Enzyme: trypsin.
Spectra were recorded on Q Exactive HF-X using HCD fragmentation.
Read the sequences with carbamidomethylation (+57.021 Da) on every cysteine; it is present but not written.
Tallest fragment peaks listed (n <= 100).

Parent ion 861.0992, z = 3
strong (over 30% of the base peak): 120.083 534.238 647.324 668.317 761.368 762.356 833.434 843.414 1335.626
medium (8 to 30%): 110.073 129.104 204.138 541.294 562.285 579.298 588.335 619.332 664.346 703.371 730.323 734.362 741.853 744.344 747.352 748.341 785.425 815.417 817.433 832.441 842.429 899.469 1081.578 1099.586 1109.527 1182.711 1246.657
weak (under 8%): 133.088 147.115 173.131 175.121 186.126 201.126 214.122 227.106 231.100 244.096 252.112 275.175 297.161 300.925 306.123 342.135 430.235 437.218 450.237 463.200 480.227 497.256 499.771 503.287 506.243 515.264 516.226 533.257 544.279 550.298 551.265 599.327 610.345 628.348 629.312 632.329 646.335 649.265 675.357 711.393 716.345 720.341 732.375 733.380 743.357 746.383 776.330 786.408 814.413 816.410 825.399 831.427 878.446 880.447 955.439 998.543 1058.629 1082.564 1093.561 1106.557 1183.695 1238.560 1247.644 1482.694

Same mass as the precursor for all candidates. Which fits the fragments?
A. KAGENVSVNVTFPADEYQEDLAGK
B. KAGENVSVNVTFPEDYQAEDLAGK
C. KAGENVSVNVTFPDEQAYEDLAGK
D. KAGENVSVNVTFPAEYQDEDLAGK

Final answer: B, KAGENVSVNVTFPEDYQAEDLAGK. Matched b and y ions per candidate: 18 for A, 21 for B, 18 for C and 19 for D.

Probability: 99%
Explained peaks:
immonium F	120.083
y1-H2O	129.104
y1	147.115
y2-H2O	186.126
y2	204.138
y3	275.175
internal PED	342.135
b9²⁺	450.237
b10²⁺	499.771
y5	503.287
b11-H2O²⁺	541.294
b11²⁺	550.298
b6	599.327
y6	632.329
y12²⁺	668.317
y7	703.371
y13²⁺	741.853
b8	785.425
y8-NH3	814.413
y8	831.427
b9	899.469
b10	998.543
b11-H2O	1081.578
b11-NH3	1082.564
b11	1099.586
y10	1109.527
y11	1238.560
b12	1246.657
y12	1335.626
y13	1482.694